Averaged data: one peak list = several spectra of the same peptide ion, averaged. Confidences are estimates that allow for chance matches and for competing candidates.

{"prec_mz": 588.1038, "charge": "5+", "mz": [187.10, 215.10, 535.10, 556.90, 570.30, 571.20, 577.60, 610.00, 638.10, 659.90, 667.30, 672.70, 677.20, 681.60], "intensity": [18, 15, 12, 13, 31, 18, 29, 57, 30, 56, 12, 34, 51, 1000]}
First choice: DVSSIIVSHDSGFLDHVVQAIIHYER (confidence 60%)
Labelled peaks: {"215.10": "b2 +DV", "672.70": "b13++"}

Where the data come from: Sample source (organism): Schizosaccharomyces pombe. Precursor fragmentation: CID. Expect fragment mass errors of up to 0.5 m/z.